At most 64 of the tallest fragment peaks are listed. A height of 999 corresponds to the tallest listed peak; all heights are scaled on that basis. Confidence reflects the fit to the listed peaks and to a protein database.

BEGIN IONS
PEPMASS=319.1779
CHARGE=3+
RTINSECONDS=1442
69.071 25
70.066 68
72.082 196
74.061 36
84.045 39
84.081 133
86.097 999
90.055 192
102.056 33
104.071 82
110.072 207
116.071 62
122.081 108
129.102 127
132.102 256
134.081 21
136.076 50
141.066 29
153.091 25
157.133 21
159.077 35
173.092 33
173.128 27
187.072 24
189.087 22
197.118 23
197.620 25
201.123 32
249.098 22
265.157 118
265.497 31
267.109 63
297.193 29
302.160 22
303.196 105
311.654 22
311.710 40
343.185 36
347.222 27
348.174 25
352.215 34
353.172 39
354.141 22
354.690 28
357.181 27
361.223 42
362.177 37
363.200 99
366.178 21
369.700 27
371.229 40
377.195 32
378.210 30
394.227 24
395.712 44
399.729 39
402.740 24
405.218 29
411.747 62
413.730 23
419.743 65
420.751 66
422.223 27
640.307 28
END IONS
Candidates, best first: {"SEHSKAILA": "medium"}
Ion assignments: 86.097 (imm(L/I)), 110.072 (imm(H)), 90.055 (y1), 84.081 (imm(K-NH3)), 361.223 (y7-H2O²⁺), 84.045 (imm(E-H2O)), 102.056 (imm(E)), 377.195 (b7²⁺), 640.307 (b6), 354.141 (b3), 189.087 (a2), 311.654 (b6-H2O²⁺)

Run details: Sample organism: Homo sapiens. Experimental condition: strain: HMy2.C1R transfected with HLA-B*40:02; material: B lymphoblastoid cells; extract: HLA class I-bound peptides (W6/32 immunoaffinity, acid elution). Prep note: protease digestion skipped. The peptide ions were fragmented by HCD; the mass spectrometer was Q Exactive.